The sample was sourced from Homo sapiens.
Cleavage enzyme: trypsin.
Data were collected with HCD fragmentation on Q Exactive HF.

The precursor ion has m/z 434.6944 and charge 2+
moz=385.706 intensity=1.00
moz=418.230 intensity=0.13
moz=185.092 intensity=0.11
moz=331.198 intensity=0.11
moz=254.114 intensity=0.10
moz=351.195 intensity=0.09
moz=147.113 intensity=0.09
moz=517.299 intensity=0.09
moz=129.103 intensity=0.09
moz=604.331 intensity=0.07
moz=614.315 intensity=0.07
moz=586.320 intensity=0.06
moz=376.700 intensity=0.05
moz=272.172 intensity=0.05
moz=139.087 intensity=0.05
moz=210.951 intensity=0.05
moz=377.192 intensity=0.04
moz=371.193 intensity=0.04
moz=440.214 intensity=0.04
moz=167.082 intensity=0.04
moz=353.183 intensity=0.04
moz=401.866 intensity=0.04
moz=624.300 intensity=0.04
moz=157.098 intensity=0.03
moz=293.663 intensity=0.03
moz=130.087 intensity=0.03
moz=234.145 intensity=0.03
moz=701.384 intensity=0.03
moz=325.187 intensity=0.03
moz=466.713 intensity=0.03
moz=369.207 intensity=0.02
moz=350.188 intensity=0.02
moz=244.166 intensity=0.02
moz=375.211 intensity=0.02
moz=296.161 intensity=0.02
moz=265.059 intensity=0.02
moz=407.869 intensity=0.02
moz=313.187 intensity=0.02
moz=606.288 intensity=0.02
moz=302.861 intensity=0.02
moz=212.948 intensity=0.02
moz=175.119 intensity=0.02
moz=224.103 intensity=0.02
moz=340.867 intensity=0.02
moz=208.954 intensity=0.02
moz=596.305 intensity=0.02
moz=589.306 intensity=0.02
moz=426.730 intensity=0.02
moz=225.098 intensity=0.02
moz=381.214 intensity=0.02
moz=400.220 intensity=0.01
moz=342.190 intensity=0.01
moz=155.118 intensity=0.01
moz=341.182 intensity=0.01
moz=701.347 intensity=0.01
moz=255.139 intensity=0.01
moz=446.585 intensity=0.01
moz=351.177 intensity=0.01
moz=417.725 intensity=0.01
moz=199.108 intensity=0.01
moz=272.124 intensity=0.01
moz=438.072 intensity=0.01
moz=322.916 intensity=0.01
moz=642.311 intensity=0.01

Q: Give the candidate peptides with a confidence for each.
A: S(ph)PSVSPSK
How sure: 0.98

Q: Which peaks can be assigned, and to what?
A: parent-H3PO4++ = 385.71 | y4 = 418.23 | int(PS) = 185.09 | y3 = 331.20 | b3-H3PO4 = 254.11 | y7++ = 351.20 | y1 = 147.11 | y5 = 517.30 | y1-H2O = 129.10 | y6 = 604.33 | y6-H2O = 586.32 | int(PSVS) = 371.19 | b5-H3PO4 = 440.21 | b2-H3PO4 = 167.08 | b4-H3PO4 = 353.18 | b7-H3PO4 = 624.30 | int(PS-CO) = 157.10 | y6-H2O++ = 293.66 | y1-NH3 = 130.09 | y2 = 234.15 | y7 = 701.38 | b2 = 265.06 | y3-H2O = 313.19 | y4-H2O = 400.22 | y7-H2O++ = 342.19 | int(SPS) = 272.12

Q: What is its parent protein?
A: Syndetin (VPS50, Q96JG6), residues 494 to 501.

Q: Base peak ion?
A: What appears at m/z 385.706 is parent-H3PO4++, namely the whole peptide after loss of phosphoric acid.

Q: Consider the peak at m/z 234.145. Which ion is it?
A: m/z 234.145: y2, the last 2 residues (SK), charge 1+.

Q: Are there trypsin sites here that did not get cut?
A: None were missed.